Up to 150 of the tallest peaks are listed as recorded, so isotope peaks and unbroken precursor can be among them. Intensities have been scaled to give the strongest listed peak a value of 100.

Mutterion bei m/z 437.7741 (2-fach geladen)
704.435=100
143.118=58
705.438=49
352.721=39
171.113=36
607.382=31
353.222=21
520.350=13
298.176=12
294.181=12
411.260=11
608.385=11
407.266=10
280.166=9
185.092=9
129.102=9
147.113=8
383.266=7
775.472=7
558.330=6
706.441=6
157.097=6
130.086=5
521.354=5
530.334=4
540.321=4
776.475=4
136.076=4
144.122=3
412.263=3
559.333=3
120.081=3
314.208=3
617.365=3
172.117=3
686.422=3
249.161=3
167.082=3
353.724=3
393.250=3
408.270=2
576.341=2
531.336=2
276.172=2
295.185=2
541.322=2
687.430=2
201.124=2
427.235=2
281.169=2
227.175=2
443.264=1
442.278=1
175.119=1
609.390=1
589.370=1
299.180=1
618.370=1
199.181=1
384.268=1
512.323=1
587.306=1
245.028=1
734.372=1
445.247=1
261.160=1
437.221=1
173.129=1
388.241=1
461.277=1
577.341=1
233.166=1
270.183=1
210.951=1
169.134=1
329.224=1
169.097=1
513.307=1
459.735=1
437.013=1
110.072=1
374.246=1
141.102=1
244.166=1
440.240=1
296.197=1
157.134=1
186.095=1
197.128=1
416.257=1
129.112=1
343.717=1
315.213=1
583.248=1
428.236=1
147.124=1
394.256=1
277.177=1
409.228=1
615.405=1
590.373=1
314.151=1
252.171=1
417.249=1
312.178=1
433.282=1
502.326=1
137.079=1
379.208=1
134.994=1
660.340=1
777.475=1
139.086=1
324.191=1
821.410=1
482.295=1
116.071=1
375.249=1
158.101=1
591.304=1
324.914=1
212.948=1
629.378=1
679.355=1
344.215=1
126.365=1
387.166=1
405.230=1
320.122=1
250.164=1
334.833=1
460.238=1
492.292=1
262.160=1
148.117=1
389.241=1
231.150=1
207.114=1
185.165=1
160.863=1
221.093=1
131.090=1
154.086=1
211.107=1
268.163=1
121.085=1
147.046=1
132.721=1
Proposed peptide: VAPSILFK
Chance of being right: 0.99
Molecular formula: C43H71N9O10
Calculated mass: 873.5324 Da
Error: +1.4 ppm
Organism: Homo sapiens
Precursor neutral mass: 873.534 Da
Marked peaks: y6 = 704.435, a2 = 143.118, y6 M+1 = 705.438, y6²⁺ = 352.721, b2 = 171.113, y5 = 607.382, y6²⁺ M+1 = 353.222, y4 = 520.350, internal PSI = 298.176, y2 = 294.181, internal PSIL = 411.260, y5 M+1 = 608.385, y3 = 407.266, internal PSI-H2O = 280.166, internal PS = 185.092, y1-H2O = 129.102, y1 = 147.113, y7 = 775.472, internal PSILF = 558.330, y6 M+2 = 706.441, internal PS-CO = 157.097, y1-NH3 = 130.086, y4 M+1 = 521.354, y7 M+1 = 776.475, a2 M+1 = 144.122, internal PSIL M+1 = 412.263, internal PSILF M+1 = 559.333, imm F = 120.081, internal SIL = 314.208, b2 M+1 = 172.117, y6-H2O = 686.422, internal PS-H2O = 167.082, y6²⁺ M+2 = 353.724, y3 M+1 = 408.270, y2-H2O = 276.172, y2 M+1 = 295.185, y6-H2O M+1 = 687.430, internal SI = 201.124, internal PSI-H2O M+1 = 281.169, internal IL = 227.175, y5 M+2 = 609.390, y5-H2O = 589.370, internal PSI M+1 = 299.180, internal IL-CO = 199.181, internal LF = 261.160, internal SI-CO = 173.129, y7²⁺ = 388.241, internal SILF = 461.277, internal LF-CO = 233.166, internal AP = 169.097, internal ILF = 374.246, internal AP-CO = 141.102, internal SIL-H2O = 296.197, internal PS M+1 = 186.095, y6-H2O²⁺ = 343.717, internal SIL M+1 = 315.213, y2-H2O M+1 = 277.177, y5-H2O M+1 = 590.373, y7 M+2 = 777.475, internal ILF M+1 = 375.249, internal PS-CO M+1 = 158.101, y6-H2O²⁺ M+1 = 344.215, y1 M+1 = 148.117, y1-NH3 M+1 = 131.090, b3 = 268.163, imm F M+1 = 121.085

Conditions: Sample origin: Homo sapiens. For these spectra the fragmentation method was HCD.